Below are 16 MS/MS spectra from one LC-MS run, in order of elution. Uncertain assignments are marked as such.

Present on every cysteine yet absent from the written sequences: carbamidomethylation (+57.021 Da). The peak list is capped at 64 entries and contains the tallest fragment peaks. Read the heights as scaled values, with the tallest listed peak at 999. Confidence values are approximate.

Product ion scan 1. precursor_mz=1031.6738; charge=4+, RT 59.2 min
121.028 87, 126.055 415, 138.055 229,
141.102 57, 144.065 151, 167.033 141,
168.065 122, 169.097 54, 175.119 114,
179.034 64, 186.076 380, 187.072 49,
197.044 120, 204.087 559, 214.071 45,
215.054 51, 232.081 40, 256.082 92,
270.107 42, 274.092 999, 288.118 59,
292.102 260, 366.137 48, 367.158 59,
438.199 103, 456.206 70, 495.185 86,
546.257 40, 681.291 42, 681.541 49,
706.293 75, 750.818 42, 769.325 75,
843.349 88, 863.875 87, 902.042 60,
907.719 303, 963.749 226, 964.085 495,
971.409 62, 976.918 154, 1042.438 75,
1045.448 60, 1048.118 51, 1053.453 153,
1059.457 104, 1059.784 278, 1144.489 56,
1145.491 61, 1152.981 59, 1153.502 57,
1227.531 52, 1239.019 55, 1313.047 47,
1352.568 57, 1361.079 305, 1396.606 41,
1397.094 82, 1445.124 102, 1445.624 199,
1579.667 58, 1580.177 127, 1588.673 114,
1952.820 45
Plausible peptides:
  EGTPAPFGDQSHPEPESWNAAQHCQQDR plus O-linked sugar of composition HexNAc1Hex1NeuAc2 (+947.323 Da), site not determined [highly likely]
Labelled peaks:
HexNAc fragment	138.055
internal PA-CO	141.102
HexNAc fragment	144.065
HexNAc-2H2O	168.065
internal PA	169.097
y1	175.119
HexNAc-H2O	186.076
b2	187.072
HexNAc	204.087
b3-H2O	270.107
NeuAc-H2O	274.092
b3	288.118
NeuAc	292.102
HexHexNAc	366.137
b4-H2O	367.158
b5-H2O	438.199
b5	456.206
y4	546.257
y5	706.293
y12²⁺	750.818
y6	843.349
y14²⁺	863.875
y23³⁺	907.719
y25³⁺	963.749
y25³⁺ isotope	964.085
y7	971.409
y16²⁺	976.918
y8	1042.438
y17²⁺	1045.448
b20-NH3²⁺	1059.457
y19-NH3²⁺	1144.489
y19²⁺	1152.981
y10	1227.531
y21²⁺	1239.019
y23-NH3²⁺	1352.568
y23²⁺	1361.079
y24²⁺	1396.606
y25²⁺	1445.124
y25²⁺ isotope	1445.624
Y0²⁺	1588.673
y16	1952.820

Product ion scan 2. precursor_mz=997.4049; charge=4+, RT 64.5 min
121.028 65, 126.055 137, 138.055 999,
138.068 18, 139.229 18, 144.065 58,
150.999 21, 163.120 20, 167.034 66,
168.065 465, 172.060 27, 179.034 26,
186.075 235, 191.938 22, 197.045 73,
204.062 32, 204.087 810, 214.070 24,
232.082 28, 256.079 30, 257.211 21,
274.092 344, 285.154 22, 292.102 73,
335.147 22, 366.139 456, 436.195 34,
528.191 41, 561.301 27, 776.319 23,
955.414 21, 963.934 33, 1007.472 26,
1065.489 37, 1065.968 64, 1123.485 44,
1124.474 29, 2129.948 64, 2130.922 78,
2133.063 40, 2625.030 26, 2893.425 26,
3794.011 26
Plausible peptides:
  GQVYLQCGTPCNLTCR plus an N-glycan near 2060 Da; its composition is open [highly likely]
Labelled peaks:
HexNAc fragment	138.055
HexNAc fragment	144.065
HexNAc-2H2O	168.065
HexNAc-H2O	186.075
HexNAc	204.087
NeuAc-H2O	274.092
b3	285.154
NeuAc	292.102
y2	335.147
HexHexNAc	366.139
y3	436.195
Hex2HexNAc	528.191
b5	561.301
Y0²⁺	963.934
Y1	2129.948

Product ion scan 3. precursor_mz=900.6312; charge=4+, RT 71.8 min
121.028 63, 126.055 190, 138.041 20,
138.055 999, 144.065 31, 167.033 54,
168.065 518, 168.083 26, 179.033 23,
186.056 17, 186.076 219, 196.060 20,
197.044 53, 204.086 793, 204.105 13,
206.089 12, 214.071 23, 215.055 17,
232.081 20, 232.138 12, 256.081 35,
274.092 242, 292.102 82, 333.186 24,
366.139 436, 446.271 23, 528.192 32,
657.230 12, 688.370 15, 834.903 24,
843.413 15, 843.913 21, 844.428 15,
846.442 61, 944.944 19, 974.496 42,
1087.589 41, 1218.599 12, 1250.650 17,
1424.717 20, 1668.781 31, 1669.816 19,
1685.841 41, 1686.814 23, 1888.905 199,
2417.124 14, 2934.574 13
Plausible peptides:
  FN(HexNAc4Hex5NeuAc1)SSYLQGTNQITGR [highly likely]
Modifications: an N-glycan of composition HexNAc4Hex5NeuAc1 on N2; Formula: C145H231N27O78; Explained intensity: 84%; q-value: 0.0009; Taxon: Homo sapiens
Labelled peaks:
HexNAc fragment	138.055
HexNAc fragment	144.065
HexNAc-2H2O	168.065
HexNAc-H2O	186.076
HexNAc	204.086
y2	232.138
NeuAc-H2O	274.092
NeuAc	292.102
y3	333.186
HexHexNAc	366.139
y4	446.271
Hex2HexNAc	528.192
HexHexNAcNeuAc	657.230
y6	688.370
Y0²⁺	843.413
Y0²⁺ isotope	843.913
y8	846.442
Y1²⁺	944.944
y9	974.496
y10	1087.589
y11	1250.650
y13	1424.717
Y0	1685.841
Y1	1888.905

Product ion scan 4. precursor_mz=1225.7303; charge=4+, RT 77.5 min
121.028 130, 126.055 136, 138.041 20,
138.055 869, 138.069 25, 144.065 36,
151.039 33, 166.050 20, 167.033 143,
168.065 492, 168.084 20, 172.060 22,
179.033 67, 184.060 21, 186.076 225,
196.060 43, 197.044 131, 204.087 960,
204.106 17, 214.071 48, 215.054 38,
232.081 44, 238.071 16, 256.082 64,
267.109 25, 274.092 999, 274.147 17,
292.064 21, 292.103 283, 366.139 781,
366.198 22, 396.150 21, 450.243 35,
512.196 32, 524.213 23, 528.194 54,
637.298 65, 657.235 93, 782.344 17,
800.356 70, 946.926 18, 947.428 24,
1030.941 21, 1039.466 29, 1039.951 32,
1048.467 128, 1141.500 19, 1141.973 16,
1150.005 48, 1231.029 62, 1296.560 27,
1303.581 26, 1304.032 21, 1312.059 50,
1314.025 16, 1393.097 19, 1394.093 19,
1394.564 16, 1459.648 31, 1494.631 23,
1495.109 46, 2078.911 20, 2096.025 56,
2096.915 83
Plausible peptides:
  EHEGAIYPDN(HexNAc5Hex6Fuc1NeuAc3)TTDFQR [highly likely]
Modifications: an N-glycan of composition HexNAc5Hex6Fuc1NeuAc3 on N10; Formula: C196H303N31O113; Explained intensity: 77%; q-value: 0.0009; Taxon: Homo sapiens
Labelled peaks:
HexNAc fragment	138.055
HexNAc fragment	144.065
HexNAc-2H2O	168.065
HexNAc-H2O	186.076
HexNAc	204.087
b2	267.109
NeuAc-H2O	274.092
NeuAc	292.103
HexHexNAc	366.139
b3	396.150
y3	450.243
HexHexNAcFuc	512.196
b5	524.213
Hex2HexNAc	528.194
b6	637.298
HexHexNAcNeuAc	657.235
b7-H2O	782.344
b7	800.356
Y0²⁺	946.926
Y0²⁺ isotope	947.428
Y1²⁺	1048.467
Y2²⁺	1150.005
Y3²⁺	1231.029
Y4²⁺	1312.059
Y5²⁺	1393.097

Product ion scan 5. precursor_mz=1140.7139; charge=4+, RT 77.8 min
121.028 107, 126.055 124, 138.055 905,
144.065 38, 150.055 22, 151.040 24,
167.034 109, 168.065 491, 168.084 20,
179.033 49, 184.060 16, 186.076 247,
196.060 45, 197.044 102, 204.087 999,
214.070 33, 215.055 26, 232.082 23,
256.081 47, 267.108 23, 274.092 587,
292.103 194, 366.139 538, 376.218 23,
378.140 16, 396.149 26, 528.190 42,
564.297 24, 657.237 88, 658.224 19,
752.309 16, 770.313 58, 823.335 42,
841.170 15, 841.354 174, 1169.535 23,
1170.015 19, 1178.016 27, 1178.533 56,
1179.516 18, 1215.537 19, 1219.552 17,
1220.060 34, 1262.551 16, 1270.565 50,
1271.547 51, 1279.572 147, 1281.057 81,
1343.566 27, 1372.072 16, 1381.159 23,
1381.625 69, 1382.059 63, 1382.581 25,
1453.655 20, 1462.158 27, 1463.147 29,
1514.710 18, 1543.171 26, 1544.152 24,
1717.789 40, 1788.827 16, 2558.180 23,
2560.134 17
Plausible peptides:
  EHETCLAPELYNGN(HexNAc4Hex5NeuAc2)YSTTQK [highly likely]
Modifications: an N-glycan of composition HexNAc4Hex5NeuAc2 on N14; Formula: C184H287N33O98S; Explained intensity: 74%; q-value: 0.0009; Taxon: Homo sapiens
Labelled peaks:
HexNAc fragment	138.055
HexNAc fragment	144.065
HexNAc-2H2O	168.065
HexNAc-H2O	186.076
HexNAc	204.087
b2	267.108
NeuAc-H2O	274.092
NeuAc	292.103
HexHexNAc	366.139
y3	376.218
b3-H2O	378.140
b3	396.149
Hex2HexNAc	528.190
y5	564.297
HexHexNAcNeuAc	657.237
b6	770.313
b7-H2O	823.335
b7	841.354
Y1²⁺	1279.572
y13	1514.710
Y4²⁺	1543.171

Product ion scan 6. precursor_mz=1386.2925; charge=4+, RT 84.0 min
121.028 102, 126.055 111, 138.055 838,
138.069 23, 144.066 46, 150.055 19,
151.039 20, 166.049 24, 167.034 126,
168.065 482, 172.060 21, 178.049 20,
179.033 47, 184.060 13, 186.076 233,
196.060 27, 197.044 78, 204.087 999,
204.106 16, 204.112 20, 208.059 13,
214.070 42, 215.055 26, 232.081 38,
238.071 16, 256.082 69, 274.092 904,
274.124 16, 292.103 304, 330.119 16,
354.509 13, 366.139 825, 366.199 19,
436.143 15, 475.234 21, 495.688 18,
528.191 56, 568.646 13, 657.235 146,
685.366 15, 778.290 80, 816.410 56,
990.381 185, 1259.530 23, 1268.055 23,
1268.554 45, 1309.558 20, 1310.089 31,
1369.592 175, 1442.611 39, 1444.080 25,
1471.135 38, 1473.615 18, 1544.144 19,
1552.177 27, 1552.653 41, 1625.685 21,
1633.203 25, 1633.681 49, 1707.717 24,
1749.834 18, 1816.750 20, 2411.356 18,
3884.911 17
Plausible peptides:
  KVSCPIMPCSN(HexNAc5Hex6Fuc1NeuAc3)ATVPDGECCPR [highly likely]
Modifications: an N-glycan of composition HexNAc5Hex6Fuc1NeuAc3 on N11; Formula: C216H353N39O118S5; Explained intensity: 81%; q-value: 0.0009; Taxon: Homo sapiens
Labelled peaks:
HexNAc fragment	138.055
HexNAc fragment	144.066
HexNAc-2H2O	168.065
HexNAc-H2O	186.076
HexNAc	204.087
NeuAc-H2O	274.092
NeuAc	292.103
HexHexNAc	366.139
b4	475.234
y8²⁺	495.688
Hex2HexNAc	528.191
HexHexNAcNeuAc	657.235
b6	685.366
y6	778.290
b7	816.410
y8	990.381
Y0²⁺	1268.055
Y0²⁺ isotope	1268.554
Y1²⁺	1369.592
Y1+Fuc²⁺	1442.611
Y2²⁺	1471.135
Y2+Fuc²⁺	1544.144
Y3²⁺	1552.177
Y4²⁺	1633.203

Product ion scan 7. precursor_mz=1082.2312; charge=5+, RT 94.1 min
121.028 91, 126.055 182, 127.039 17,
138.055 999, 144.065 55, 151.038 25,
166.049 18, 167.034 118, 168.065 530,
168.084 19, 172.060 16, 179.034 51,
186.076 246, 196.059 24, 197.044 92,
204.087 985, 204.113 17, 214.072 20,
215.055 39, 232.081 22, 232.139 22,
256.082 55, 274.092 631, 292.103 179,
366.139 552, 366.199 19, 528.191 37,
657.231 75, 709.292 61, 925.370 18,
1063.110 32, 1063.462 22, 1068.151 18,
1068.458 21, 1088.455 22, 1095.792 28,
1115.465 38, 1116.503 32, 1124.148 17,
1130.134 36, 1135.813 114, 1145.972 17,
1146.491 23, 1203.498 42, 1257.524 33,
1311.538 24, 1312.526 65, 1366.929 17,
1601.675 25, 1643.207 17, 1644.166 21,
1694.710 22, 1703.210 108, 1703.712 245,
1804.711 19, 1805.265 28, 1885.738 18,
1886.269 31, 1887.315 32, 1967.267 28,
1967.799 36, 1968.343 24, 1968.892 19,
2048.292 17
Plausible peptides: unidentified

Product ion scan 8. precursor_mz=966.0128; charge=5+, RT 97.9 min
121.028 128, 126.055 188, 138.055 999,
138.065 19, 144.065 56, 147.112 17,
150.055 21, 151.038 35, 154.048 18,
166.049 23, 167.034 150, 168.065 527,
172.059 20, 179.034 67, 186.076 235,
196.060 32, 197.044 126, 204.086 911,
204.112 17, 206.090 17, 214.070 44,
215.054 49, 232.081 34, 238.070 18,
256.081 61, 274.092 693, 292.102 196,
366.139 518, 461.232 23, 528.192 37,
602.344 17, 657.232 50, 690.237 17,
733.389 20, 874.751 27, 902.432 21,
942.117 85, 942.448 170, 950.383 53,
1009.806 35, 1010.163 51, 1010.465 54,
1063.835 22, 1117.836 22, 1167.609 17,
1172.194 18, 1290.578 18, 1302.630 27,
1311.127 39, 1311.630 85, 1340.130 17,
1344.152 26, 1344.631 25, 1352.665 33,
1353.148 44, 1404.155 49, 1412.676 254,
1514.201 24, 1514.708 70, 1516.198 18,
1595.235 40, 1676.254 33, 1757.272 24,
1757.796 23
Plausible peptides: no confident match

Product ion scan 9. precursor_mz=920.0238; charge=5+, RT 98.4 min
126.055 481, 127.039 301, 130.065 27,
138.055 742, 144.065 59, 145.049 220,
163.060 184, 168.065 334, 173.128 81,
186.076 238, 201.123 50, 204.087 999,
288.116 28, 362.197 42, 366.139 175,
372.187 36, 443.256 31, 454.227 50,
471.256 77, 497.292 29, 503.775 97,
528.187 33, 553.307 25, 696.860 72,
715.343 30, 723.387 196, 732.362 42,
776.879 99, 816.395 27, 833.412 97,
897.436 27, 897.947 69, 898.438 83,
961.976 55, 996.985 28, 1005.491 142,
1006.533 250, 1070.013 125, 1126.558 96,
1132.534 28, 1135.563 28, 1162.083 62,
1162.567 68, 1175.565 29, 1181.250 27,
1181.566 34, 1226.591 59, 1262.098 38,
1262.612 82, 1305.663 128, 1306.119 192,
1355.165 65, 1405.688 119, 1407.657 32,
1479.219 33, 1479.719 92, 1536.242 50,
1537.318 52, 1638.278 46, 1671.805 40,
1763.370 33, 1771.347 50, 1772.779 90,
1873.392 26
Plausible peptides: no reliable match

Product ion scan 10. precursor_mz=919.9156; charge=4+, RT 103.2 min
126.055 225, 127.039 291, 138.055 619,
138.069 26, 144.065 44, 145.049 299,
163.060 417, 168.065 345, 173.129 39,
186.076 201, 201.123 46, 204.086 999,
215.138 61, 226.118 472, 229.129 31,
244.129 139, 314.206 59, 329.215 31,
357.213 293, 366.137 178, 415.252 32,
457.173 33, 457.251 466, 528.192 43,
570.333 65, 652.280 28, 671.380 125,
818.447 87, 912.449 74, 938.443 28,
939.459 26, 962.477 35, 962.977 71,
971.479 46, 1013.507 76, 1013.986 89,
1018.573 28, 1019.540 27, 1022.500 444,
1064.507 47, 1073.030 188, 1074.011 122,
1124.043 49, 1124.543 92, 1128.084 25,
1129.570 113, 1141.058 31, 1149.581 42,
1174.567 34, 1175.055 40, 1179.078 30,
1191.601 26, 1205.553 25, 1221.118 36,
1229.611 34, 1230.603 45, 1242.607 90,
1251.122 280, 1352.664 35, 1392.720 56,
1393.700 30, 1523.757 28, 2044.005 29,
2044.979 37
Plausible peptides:
  TVLTPATNHMGNVTFTIPANR carrying about 1419 Da of N-glycan of unsettled composition, taking the precursor as the M+2 isotope peak [highly likely]
Labelled peaks:
HexNAc fragment	138.055
HexNAc fragment	144.065
HexNAc-2H2O	168.065
a2	173.129
HexNAc-H2O	186.076
b2	201.123
HexNAc	204.086
internal LT	215.138
y4²⁺	229.129
b3	314.206
HexHexNAc	366.137
b4	415.252
y4	457.251
Hex2HexNAc	528.192
y5	570.333
internal PATNHM	652.280
y6	671.380
y7	818.447
y17-NH3²⁺	912.449
y18-H2O²⁺	962.477
y18-H2O²⁺ isotope	962.977
y18²⁺	971.479
y9	1018.573
Y0²⁺	1128.084
Y1²⁺	1229.611

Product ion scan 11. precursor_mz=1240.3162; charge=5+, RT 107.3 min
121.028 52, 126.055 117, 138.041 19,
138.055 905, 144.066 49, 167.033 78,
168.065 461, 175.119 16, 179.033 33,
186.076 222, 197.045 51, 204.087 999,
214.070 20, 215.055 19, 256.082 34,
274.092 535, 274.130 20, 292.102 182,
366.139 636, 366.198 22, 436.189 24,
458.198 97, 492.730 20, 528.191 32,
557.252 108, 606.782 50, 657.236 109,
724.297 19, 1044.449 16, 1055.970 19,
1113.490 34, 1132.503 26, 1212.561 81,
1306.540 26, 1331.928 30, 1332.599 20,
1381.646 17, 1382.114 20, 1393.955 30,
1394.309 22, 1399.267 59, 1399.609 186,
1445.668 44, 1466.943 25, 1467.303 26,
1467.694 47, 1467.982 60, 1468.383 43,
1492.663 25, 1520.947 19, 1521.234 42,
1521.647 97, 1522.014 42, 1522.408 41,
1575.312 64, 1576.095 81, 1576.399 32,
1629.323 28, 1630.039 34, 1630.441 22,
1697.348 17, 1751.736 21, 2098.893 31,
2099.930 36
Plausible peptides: not identified

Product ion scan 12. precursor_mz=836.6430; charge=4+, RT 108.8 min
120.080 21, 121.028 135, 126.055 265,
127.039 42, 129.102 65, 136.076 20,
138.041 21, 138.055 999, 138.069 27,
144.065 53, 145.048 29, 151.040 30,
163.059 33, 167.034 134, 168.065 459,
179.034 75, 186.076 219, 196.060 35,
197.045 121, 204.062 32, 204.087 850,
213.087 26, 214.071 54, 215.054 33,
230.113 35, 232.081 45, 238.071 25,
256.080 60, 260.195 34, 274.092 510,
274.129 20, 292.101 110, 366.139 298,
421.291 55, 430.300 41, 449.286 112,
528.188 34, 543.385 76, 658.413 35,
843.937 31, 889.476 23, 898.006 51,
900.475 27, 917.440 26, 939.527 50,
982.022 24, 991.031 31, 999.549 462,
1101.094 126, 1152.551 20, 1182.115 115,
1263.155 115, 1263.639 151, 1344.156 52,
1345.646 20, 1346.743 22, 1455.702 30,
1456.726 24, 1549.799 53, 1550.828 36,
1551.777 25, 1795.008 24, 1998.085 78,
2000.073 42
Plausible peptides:
  VVLHPN(HexNAc3Hex4NeuAc1)YSQVDIGLIK [highly likely]
Modifications: an N-glycan of composition HexNAc3Hex4NeuAc1 on N6; Formula: C142H231N25O66; Explained intensity: 71%; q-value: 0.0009; Taxon: Homo sapiens
Labelled peaks:
y1-H2O	129.102
imm. Y	136.076
HexNAc fragment	138.055
HexNAc fragment	144.065
HexNAc-2H2O	168.065
HexNAc-H2O	186.076
HexNAc	204.087
y2	260.195
NeuAc-H2O	274.092
NeuAc	292.101
HexHexNAc	366.139
a4	421.291
y4	430.300
b4	449.286
Hex2HexNAc	528.188
y5	543.385
y6	658.413
Y0²⁺	898.006
Y1²⁺	999.549
Y2²⁺	1101.094
Y3²⁺	1182.115
Y5²⁺	1344.156
y12	1346.743
Y0	1795.008
Y1	1998.085

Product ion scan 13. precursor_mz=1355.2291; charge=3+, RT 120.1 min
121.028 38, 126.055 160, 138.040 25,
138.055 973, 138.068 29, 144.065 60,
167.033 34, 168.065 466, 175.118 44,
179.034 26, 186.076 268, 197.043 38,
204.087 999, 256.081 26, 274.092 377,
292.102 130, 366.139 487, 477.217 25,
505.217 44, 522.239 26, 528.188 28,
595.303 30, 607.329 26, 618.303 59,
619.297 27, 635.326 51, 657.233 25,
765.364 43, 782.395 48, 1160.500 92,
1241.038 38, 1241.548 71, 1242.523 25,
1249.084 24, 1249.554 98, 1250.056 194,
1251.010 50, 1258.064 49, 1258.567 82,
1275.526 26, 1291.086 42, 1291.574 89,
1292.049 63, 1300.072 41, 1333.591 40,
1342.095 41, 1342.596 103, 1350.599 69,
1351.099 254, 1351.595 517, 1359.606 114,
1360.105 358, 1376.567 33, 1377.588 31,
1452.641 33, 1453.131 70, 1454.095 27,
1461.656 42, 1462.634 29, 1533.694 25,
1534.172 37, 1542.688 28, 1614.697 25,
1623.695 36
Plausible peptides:
  QQQHLFGSNVTDCSGNFCLFR and an N-glycan of composition HexNAc3Hex4NeuAc1 (+1548.545 Da), position not fixed by the fragments [highly likely]
Labelled peaks:
HexNAc fragment	138.055
HexNAc fragment	144.065
HexNAc-2H2O	168.065
y1	175.118
HexNAc-H2O	186.076
HexNAc	204.087
NeuAc-H2O	274.092
NeuAc	292.102
HexHexNAc	366.139
b4-NH3	505.217
b4	522.239
Hex2HexNAc	528.188
y4	595.303
a5	607.329
b5-NH3	618.303
b5	635.326
HexHexNAcNeuAc	657.233
b6-NH3	765.364
b6	782.395
y9	1160.500
Y0²⁺	1258.064
Y0²⁺ isotope	1258.567
y10	1275.526
Y1²⁺	1359.606
Y1²⁺ isotope	1360.105
y11	1376.567

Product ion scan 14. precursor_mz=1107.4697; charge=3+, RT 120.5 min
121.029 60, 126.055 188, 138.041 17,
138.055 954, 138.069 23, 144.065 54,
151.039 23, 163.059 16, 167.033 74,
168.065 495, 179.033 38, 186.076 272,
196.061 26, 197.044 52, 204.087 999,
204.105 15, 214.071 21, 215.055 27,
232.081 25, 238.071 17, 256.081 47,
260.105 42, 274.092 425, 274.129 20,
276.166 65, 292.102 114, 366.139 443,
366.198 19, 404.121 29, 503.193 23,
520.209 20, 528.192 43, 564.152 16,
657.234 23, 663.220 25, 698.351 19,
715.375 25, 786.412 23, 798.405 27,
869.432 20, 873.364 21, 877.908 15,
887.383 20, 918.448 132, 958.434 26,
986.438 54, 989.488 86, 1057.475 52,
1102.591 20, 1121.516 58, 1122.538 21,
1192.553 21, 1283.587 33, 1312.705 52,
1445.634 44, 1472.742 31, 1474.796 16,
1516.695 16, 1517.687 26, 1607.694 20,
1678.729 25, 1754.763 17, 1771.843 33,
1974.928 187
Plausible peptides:
  VCQDCPLLAPLN(HexNAc3Hex4NeuAc1)DTR [highly likely]
Modifications: an N-glycan of composition HexNAc3Hex4NeuAc1 on N12; Formula: C132H218N26O68S2; Explained intensity: 75%; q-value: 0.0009; Taxon: Homo sapiens
Labelled peaks:
HexNAc fragment	138.055
HexNAc fragment	144.065
HexNAc-2H2O	168.065
HexNAc-H2O	186.076
HexNAc	204.087
b2	260.105
NeuAc-H2O	274.092
y2	276.166
NeuAc	292.102
HexHexNAc	366.139
internal CQD	404.121
b4	503.193
Hex2HexNAc	528.192
internal CQDC	564.152
HexHexNAcNeuAc	657.234
b5	663.220
y6-NH3	698.351
y6	715.375
y7	786.412
b7	873.364
b8	986.438
b9	1057.475
Y0	1771.843
Y1	1974.928

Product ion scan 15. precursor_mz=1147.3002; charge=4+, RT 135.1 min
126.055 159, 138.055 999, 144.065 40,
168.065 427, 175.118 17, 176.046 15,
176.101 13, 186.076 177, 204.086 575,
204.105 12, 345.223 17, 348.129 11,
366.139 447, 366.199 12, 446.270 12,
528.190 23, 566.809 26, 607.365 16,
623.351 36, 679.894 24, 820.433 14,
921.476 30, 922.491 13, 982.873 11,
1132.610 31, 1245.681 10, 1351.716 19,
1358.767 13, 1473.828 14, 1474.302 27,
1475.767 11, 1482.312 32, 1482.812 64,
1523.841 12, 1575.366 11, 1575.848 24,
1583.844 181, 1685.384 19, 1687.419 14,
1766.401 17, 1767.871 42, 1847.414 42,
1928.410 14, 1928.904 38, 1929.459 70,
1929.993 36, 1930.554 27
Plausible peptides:
  LSLHRPALEDLLLGSEAN(HexNAc4Hex5)LTCTLTGLR [highly likely]
Modifications: an N-glycan of composition HexNAc4Hex5 on N18; Formula: C190H321N41O86S; Explained intensity: 85%; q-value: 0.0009
Labelled peaks:
HexNAc fragment	138.055
HexNAc fragment	144.065
HexNAc-2H2O	168.065
y1	175.118
HexNAc-H2O	186.076
HexNAc	204.086
y3	345.223
HexHexNAc	366.139
y4	446.270
Hex2HexNAc	528.190
b10²⁺	566.809
b5	607.365
b11²⁺	623.351
b12²⁺	679.894
y7	820.433
y8	921.476
b10	1132.610
b11	1245.681
b12	1358.767
Y0²⁺	1482.312
Y0²⁺ isotope	1482.812
Y1²⁺	1583.844
Y2²⁺	1685.384
Y3²⁺	1766.401
Y4²⁺	1847.414
y18-NH3	1929.993

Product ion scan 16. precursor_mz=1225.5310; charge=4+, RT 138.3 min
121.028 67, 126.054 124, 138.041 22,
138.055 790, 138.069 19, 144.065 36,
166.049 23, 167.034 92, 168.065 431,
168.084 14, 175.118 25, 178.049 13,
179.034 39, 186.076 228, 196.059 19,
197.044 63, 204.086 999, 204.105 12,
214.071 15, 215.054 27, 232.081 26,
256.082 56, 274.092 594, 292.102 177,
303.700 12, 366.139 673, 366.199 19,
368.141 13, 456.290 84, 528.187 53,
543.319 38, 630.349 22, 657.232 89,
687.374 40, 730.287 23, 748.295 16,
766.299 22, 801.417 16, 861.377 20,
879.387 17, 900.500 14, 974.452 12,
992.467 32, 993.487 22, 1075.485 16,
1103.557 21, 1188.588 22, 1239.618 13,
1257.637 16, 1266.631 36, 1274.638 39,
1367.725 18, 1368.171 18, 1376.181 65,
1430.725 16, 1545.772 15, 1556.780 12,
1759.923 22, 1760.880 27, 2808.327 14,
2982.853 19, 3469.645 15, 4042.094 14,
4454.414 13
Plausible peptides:
  GCSSSTSVLLTLDNNVVNGSSPAIR plus an N-glycan near 2351 Da; its composition is open [highly likely]
Labelled peaks:
HexNAc fragment	138.055
HexNAc fragment	144.065
HexNAc-2H2O	168.065
y1	175.118
HexNAc-H2O	186.076
HexNAc	204.086
HexHexNAc	366.139
y4	456.290
Hex2HexNAc	528.187
y5	543.319
y6	630.349
y7	687.374
b8-H2O	748.295
b8	766.299
y8	801.417
b9-H2O	861.377
b9	879.387
b10-H2O	974.452
b10	992.467
b12-H2O	1188.588
Y0²⁺	1274.638
Y1²⁺	1376.181
y15	1556.780

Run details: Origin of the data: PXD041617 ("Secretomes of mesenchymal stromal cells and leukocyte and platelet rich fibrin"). Sampled organism(s): Homo sapiens. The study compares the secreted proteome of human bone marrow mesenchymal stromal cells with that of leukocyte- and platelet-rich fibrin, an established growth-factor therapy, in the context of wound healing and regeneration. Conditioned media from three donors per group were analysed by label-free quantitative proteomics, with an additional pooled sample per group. Conditions of this sample: material: L-PRF conditioned medium; extract: conditioned medium, 3 kDa ultrafiltration. Enzymatic digestion was performed using trypsin. Spectra from LTQ Orbitrap Elite, fragmentation method HCD.